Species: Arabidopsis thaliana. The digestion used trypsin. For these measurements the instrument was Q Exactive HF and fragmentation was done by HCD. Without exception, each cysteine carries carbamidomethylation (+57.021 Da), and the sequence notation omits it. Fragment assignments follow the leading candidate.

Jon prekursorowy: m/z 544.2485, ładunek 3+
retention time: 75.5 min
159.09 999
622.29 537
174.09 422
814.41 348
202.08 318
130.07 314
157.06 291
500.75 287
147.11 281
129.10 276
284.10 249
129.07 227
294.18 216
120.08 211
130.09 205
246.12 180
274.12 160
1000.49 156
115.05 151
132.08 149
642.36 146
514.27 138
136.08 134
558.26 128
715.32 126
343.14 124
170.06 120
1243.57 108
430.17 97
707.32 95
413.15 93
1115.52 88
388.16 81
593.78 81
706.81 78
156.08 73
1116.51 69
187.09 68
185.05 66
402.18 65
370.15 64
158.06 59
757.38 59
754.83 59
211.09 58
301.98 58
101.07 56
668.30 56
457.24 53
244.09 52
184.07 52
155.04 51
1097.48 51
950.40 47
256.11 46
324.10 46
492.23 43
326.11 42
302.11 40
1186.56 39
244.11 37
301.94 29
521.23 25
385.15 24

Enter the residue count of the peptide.
Length: 14 residues.

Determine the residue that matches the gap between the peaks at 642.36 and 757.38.
Measured gap 115.02 versus residue mass 115.03: a match to aspartate (D).

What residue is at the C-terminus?
Lysine [K].

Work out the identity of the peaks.
159.09 (immonium W), 622.29 (y11^2), 174.09 (a2), 814.41 (y7), 202.08 (b2), 500.75 (y8^2), 147.11 (y1), 129.10 (y1-H2O), 129.07 (internal-GA), 294.18 (y2), 120.08 (immonium F), 130.09 (y1-NH3), 246.12 (internal-SW-CO), 274.12 (internal-SW), 1000.49 (y8), 642.36 (y5), 514.27 (y4), 136.08 (immonium Y), 558.26 (y9^2), 715.32 (y12^2), 1243.57 (y11), 430.17 (internal-WGAD), 707.32 (y12-NH3^2 13C), 1115.52 (y9), 388.16 (b3), 593.78 (y10^2), 706.81 (y12-NH3^2), 185.05 (b2-NH3), 402.18 (internal-SWGA), 370.15 (b3-H2O), 757.38 (y6), 101.07 (internal-GA-CO), 457.24 (y3), 184.07 (b2-H2O), 256.11 (internal-SW-H2O), 492.23 (y8-NH3^2), 302.11 (internal-DW), 1186.56 (y10), 244.11 (internal-WG)

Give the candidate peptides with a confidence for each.
NSWGADWGDKGYFK (very high, 99%)

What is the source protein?
Thiol protease aleurain (ALEU, Q8H166), residues 325 to 338 (other genes whose proteins hold it: 2).

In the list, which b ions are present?
b2 and b3.